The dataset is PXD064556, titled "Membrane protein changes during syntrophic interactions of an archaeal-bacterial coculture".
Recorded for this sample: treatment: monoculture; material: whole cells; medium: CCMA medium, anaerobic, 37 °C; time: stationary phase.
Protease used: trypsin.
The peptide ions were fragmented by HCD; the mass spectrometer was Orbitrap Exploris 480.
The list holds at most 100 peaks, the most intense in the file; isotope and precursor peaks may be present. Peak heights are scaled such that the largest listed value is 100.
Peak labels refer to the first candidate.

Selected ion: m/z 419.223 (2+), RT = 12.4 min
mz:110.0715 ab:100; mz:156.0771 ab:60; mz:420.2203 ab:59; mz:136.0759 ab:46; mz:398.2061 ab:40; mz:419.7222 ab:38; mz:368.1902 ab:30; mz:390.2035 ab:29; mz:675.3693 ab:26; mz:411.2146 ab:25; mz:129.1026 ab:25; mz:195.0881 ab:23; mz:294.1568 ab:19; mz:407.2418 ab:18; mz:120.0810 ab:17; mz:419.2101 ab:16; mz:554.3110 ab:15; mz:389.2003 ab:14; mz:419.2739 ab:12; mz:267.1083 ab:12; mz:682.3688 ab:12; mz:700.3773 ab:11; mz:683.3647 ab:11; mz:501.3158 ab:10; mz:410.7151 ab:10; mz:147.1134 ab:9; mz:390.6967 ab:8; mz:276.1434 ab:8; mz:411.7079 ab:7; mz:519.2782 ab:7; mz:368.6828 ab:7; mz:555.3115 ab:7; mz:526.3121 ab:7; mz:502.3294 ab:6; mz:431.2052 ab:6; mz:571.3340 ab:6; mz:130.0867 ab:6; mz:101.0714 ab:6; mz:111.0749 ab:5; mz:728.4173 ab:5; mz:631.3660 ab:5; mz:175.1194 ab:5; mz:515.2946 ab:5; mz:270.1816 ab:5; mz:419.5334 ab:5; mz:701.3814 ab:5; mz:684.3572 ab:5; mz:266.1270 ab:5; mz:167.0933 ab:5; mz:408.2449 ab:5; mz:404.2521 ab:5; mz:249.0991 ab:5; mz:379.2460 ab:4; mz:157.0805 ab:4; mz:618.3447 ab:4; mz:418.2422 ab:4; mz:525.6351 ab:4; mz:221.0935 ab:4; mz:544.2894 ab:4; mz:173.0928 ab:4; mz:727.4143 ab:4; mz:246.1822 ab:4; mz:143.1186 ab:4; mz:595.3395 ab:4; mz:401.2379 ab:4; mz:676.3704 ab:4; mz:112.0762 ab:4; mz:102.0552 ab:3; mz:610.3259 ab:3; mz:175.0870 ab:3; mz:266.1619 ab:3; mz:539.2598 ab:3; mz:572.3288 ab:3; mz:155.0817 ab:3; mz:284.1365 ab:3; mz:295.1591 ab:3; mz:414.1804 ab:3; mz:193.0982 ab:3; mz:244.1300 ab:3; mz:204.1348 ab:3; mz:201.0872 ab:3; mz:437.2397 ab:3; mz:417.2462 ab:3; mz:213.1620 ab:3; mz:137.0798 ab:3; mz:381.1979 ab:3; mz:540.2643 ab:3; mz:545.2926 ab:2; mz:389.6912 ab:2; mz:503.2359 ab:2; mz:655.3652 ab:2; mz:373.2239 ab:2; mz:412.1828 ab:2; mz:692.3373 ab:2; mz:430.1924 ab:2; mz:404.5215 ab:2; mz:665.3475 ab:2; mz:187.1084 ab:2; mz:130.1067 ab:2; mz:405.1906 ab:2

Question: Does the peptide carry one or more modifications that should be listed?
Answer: No, none to report.

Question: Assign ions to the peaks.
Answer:
110.07 immonium H
156.08 y1
195.09 b2
294.16 b3
407.24 b4
120.08 immonium F
554.31 b5
267.11 y2-NH3
682.37 b6
700.38 y6
276.14 b3-H2O
555.31 b5 M+1
526.31 a5
431.21 y3
101.07 immonium Q
111.07 immonium H M+1
270.18 GVI internal
701.38 y6 M+1
266.13 y2-H2O
167.09 a2
408.24 b4 M+1
379.25 a4
157.08 y1 M+1
544.29 y4
266.16 a3
284.14 y2
295.16 b3 M+1
414.18 y3-NH3
545.29 y4 M+1
665.35 b6-NH3

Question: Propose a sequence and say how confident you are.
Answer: HGVIFQH (99%)

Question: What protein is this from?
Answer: RNA 2'-O-methyl modification protein (NOP5/NOP56) (MMP0596, Q6LZM8, Methanococcus maripaludis), residues 306 to 312.

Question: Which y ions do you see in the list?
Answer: y1, y2, y3, y4 and y6.